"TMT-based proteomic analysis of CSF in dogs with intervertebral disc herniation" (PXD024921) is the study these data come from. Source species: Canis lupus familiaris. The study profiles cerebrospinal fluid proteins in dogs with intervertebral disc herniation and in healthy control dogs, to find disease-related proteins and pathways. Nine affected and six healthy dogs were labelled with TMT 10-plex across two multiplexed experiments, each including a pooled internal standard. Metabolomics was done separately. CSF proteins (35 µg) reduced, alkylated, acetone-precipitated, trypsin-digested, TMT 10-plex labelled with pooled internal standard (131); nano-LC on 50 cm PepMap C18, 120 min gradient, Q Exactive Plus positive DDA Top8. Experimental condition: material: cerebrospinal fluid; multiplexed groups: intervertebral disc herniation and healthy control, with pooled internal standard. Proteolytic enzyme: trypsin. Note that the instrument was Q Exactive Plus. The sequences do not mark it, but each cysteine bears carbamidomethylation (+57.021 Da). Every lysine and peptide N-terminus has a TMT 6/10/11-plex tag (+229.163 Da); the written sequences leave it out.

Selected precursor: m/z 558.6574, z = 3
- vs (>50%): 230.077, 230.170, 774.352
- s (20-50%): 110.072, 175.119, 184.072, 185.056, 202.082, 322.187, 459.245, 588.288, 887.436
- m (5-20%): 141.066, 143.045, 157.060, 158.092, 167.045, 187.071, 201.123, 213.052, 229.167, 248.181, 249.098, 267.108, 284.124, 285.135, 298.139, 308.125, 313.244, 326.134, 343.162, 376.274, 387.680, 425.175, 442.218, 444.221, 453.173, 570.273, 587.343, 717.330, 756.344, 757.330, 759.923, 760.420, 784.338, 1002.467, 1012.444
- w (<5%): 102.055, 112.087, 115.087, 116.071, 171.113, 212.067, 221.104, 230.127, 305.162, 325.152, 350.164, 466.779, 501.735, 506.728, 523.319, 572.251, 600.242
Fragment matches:
- 175.119: y1
- 466.779: b4(2+)
- 523.319: b5(2+)
- 587.343: b6(2+)
- 158.092: y1-17
- 102.055: immonium E
- 112.087: immonium R-17
- 230.170: tag ion
Putative peptide: TN[Deamidated]KELQTPQR
Match confidence: 30%
Could also be: none
Measured neutral mass: 1672.950 Da